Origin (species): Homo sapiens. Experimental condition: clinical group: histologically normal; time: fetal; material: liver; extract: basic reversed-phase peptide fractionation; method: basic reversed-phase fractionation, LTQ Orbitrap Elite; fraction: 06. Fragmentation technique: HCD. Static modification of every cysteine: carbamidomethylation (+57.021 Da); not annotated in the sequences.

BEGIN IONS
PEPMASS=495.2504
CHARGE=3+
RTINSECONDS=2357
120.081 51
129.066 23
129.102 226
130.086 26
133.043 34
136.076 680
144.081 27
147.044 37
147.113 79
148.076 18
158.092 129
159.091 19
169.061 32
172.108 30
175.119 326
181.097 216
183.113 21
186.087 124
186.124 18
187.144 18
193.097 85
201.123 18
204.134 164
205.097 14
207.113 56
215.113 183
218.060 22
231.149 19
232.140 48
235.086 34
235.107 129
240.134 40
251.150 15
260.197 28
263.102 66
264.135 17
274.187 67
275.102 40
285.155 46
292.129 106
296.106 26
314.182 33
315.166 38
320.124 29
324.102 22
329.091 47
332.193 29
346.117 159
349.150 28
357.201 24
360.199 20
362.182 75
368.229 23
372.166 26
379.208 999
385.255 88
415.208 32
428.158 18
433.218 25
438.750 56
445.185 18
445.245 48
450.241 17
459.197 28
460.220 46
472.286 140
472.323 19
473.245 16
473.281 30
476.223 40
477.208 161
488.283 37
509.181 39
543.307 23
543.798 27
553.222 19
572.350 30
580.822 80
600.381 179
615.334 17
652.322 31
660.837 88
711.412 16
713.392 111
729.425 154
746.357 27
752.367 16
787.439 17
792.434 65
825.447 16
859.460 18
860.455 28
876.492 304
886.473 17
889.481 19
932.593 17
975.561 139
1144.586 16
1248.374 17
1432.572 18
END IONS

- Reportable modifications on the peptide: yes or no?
  None.

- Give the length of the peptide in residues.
  Residue count: 12.

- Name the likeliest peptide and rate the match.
  YCGQVFEKSPLR (near certain)

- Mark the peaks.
  immonium F: 120.081
immonium C(cam): 133.043
immonium Y: 136.076
y1-NH3: 158.092
y1: 175.119
internal GQV: 285.155
a2: 296.106
b2: 324.102
internal CGQ: 346.117
y3-NH3: 368.229
y3: 385.255
y7 2+: 438.750
internal CGQV: 445.185
y4: 472.286
y8 2+: 488.283
b4: 509.181
y9-H2O 2+: 543.307
y9-NH3 2+: 543.798
y10 2+: 580.822
y5: 600.381
y11-NH3 2+: 652.322
y11 2+: 660.837
y6-H2O: 711.412
y6: 729.425
y7-NH3: 859.460
y7: 876.492
y8: 975.561

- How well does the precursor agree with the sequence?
  Expected m/z 495.2503; deviation +0.3 ppm.

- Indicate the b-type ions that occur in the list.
  b2 and b4.

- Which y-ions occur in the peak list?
  y1, y3, y4, y5, y6, y7, y8, y10 and y11.

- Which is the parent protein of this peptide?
  Large ribosomal subunit protein eL20 (RPL18A, Q02543), residues 63 to 74.